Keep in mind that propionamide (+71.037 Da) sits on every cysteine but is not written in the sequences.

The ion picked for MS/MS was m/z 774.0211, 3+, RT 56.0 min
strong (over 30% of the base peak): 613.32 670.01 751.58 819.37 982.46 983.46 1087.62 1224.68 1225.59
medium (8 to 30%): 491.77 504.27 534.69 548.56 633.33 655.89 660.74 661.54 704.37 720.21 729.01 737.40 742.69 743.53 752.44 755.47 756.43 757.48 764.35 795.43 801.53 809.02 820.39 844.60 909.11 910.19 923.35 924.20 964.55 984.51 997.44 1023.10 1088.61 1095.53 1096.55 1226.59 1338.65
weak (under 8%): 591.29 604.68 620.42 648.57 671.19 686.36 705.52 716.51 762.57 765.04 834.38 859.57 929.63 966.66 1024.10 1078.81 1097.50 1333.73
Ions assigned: y8 at 982.46, y7 at 819.37, b11^2+ at 670.01, b12^2+ at 751.58, y8 isotope at 983.46, b18^2+ at 1087.62, b10 at 1225.59, y10 at 1224.68, y6 at 704.37, y7 isotope at 820.39, b15^2+ at 909.11, b9 at 1096.55, b13^2+ at 809.02, y9^2+ or b9^2+ at 548.56, y5 at 633.33, b17^2+ at 1023.10, y9 at 1095.53, b14^2+ at 844.60, b8 at 997.44, y4 at 504.27, b10 isotope at 1226.59, b6 at 720.21, b11 at 1338.65, y8^2+ at 491.77, b16^2+ at 966.66, b7 at 834.38, y6-18 at 686.36, y6 isotope at 705.52, b9 isotope at 1097.50
Call: GEKEEFNYVEIYDAEDIEK
Estimated confidence: 0.99
Monoisotopic mass: 2319.0431 Da | Precursor error: -0.7 ppm | Share of listed intensity explained: 67% | Observed mass: 2319.041 Da

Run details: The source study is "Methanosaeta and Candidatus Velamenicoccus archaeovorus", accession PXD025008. The proteins underwent trypsin digestion. Fragmentation was carried out by CID, with LTQ Orbitrap Velos as the instrument. Low-resolution MS/MS; allow 0.5 m/z on fragment masses.